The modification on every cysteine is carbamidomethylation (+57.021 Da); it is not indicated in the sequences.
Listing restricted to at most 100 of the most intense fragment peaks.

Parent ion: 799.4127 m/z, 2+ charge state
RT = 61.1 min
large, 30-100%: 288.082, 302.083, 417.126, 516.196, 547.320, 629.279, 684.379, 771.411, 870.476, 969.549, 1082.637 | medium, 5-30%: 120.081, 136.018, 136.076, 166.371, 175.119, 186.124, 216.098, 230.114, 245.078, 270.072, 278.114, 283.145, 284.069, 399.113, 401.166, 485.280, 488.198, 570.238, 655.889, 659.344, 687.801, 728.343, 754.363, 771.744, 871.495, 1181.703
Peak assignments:
y1 175.119
y5 547.320
y6 684.379
y7 771.411
y8 870.476
y9 969.549
y9++ 485.280
y10 1082.637
y11 1181.703
b3 288.082
b4 417.126
b5 516.196
b6 629.279
b7 728.343
b3-H2O 270.072
b4-H2O 399.113
a5 488.198
internal-DE 245.078
internal-GDEV 401.166
Shortlist:
#1 DGDEVLVVSHGTTIR: very high, 99%
Modifications: none; Chemical formula: C67H112N20O25; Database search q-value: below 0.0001; Species: Liquorilactobacillus hordei; Observed mass: 1596.811 Da; Stretches of unproven order: D1-D3, G11-I14

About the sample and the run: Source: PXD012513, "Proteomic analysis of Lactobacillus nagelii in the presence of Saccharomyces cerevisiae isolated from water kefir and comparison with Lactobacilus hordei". Recorded for this sample: organism: Liquorilactobacillus hordei; strain: TMW 1.1822; material: whole culture cells; treatment: none (single culture); time: 10 hour; medium: water kefir medium. Protein digestion was performed with trypsin. Tandem mass spectra were obtained on Q Exactive HF by means of HCD fragmentation.